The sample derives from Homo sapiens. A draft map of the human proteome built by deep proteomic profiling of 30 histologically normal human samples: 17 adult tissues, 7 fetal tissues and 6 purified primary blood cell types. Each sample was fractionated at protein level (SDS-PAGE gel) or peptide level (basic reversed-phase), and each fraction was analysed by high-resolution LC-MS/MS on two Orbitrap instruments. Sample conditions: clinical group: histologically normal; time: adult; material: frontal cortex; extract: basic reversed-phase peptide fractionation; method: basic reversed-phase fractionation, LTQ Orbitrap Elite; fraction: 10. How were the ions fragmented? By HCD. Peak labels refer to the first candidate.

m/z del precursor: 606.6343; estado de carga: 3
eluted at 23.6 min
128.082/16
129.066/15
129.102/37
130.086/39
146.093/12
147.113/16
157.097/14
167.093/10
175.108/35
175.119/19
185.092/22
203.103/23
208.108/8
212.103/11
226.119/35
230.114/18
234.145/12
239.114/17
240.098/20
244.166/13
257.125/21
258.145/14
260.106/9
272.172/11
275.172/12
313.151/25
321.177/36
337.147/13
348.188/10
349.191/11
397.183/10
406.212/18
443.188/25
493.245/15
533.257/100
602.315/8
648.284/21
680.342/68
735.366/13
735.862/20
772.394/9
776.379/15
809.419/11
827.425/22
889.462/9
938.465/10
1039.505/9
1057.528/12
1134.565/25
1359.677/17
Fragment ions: 147.113 y1 | 234.145 y2 | 321.177 y3 | 533.257 y5 | 648.284 y6 | 776.379 y7 | 889.462 y8 | 1134.565 y11 | 1359.677 y13 | 680.342 y13^2 | 203.103 b2 | 129.102 y1-18 | 130.086 y1-17 | 735.366 y14-18^2 | 735.862 y14-17^2 | 185.092 b2-18 | 313.151 b3-18 | 175.108 a2 | 212.103 internal-TQ-18 | 226.119 internal-QP | 230.114 internal-TQ | 257.125 internal-QQ
Match: TTQQPQSGTLKDPDSSK - firm, 99%
Formula: C74H124N22O31 | Error: +0.4 ppm | Intensity explained: 62% | Bond coverage: 10 of 16 | Protein match: Synapsin-2 (SYN2, Q92777) | Location: 431-447